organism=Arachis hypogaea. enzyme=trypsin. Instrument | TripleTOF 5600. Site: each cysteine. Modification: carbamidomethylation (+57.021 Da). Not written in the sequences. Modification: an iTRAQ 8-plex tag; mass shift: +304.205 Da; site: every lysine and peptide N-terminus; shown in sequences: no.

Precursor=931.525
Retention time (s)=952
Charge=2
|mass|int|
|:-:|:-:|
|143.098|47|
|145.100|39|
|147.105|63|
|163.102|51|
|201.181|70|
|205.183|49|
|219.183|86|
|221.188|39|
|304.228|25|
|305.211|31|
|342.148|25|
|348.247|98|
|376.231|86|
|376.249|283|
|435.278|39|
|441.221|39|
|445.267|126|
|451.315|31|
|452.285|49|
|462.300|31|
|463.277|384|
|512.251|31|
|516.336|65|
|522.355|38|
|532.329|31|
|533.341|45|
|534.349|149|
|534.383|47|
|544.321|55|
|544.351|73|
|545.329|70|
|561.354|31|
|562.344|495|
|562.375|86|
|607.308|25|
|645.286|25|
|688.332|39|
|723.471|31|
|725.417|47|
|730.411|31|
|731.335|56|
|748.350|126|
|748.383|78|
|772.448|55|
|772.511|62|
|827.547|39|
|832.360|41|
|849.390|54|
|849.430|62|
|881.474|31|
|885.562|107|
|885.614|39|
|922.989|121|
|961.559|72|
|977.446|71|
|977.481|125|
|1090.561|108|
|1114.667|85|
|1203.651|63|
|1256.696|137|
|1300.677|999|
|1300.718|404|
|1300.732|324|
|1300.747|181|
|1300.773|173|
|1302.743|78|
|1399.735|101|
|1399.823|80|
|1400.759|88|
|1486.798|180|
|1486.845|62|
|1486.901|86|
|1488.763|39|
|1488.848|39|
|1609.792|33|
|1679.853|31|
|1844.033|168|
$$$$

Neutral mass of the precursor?
The expression (m/z − 1.00728) × 2 evaluates to 1861.035 Da.

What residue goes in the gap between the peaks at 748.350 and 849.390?
The observed gap, 101.040, agrees with the residue mass of threonine (T), 101.048.

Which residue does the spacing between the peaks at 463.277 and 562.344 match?
With a residue mass of 99.068, valine (V) matches the gap of 99.067.

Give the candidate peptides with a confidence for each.
ASVPLIQTPTSSSNR (0.99)

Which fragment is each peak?
y12 (1300.677), b3 (562.344), b2 (463.277), b1 (376.249), y14 (1486.798), a3 (534.349), b2-H2O (445.267), y7 (748.350), y9 (977.481), prec-NH3 2+ (922.989), y10 (1090.561), b6 (885.562), y13 (1399.735), a1 (348.247), b8 (1114.667), b11 (1399.823), y11 (1203.651), b12 (1486.845), y7-NH3 (731.335), y8 (849.390), PLIQ internal (452.285), y8-NH3 (832.360), a2 (435.278), whole tag (305.211)

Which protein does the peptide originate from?
mannosyl-glycoprotein endo-beta-N-acetylglucosaminidase (Ahy_B07g088062, A0A444YDK8), residues 531 to 545.